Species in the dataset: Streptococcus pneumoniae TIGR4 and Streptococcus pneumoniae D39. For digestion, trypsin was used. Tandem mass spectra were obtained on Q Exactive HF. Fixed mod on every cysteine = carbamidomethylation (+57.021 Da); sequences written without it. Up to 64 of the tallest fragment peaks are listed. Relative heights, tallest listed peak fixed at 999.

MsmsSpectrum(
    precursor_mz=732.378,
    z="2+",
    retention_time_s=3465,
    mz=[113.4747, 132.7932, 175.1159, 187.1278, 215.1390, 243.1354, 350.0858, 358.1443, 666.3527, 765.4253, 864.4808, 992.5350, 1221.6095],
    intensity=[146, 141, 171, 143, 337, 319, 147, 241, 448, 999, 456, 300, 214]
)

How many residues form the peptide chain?
13 residues in total.

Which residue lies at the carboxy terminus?
Arginine [R].

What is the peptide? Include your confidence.
  IENDQVVFTSGVR (very strong)

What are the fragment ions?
[(175.1159, "y1"), (215.1390, "a2"), (243.1354, "b2"), (666.3527, "y6"), (765.4253, "y7"), (864.4808, "y8"), (992.5350, "y9"), (1221.6095, "y11")]